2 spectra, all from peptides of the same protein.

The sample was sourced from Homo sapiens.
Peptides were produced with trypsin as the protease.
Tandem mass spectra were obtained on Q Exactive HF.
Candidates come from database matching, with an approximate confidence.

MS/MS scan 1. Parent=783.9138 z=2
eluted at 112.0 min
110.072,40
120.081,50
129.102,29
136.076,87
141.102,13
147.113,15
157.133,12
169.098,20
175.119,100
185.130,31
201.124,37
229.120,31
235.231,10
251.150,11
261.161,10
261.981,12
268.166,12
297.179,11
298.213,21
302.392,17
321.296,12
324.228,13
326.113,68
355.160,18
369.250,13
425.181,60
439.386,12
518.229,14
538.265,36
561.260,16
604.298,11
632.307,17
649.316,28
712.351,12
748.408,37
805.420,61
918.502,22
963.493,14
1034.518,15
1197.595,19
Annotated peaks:
* 175.119 = y1
* 326.113 = y2
* 425.181 = y3
* 538.265 = y4
* 748.408 = y6
* 805.420 = y7
* 918.502 = y8
* 229.120 = b2
* 649.316 = b6
* 518.229 = b5-H2O
* 201.124 = a2
* 268.166 = int. IGP
* 324.228 = int. PLI
* 136.076 = imm(Y)
Call: DLYSGLIGPLIVC(triox)R
Estimated probability: 0.90
Alternative assignments: none close

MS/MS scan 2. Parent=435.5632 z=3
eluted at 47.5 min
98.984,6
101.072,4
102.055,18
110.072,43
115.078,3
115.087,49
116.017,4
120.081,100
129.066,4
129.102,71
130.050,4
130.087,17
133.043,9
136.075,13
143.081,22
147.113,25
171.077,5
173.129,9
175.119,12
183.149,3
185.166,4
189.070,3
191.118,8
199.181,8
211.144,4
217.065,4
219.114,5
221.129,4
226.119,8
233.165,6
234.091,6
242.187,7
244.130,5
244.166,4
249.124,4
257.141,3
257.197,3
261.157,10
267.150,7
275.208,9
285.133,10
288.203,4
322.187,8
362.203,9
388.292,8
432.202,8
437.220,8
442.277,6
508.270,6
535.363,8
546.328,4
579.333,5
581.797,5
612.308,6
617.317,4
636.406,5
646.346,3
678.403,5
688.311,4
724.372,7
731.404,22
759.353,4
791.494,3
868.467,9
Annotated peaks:
* 147.113 = y1
* 261.157 = y2
* 362.203 = y3
* 546.328 = y5
* 731.404 = y7
* 868.467 = y8
* 508.270 = y9^2
* 581.797 = y10^2
* 617.317 = y11^2
* 143.081 = b2
* 437.220 = b4
* 759.353 = b7
* 129.102 = y1-H2O
* 130.087 = y1-NH3
* 244.130 = y2-NH3
* 115.087 = a2
* 191.118 = int. AF-CO
* 219.114 = int. AF
* 257.141 = int. FH-CO
* 285.133 = int. FH
* 432.202 = int. FFH
* 101.072 = imm(Q)
* 110.072 = imm(H)
* 120.081 = imm(F)
Call: AAFFHGQALTNK
Estimated probability: 0.99
Alternative assignments: none close

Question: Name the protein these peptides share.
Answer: Ceruloplasmin (CP, P00450).

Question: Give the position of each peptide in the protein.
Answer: AAFFHGQALTNK (296-307), DLYSGLIGPLIVCR (888-901).

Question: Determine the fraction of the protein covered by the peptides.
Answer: 26 of 1065 residues (2%).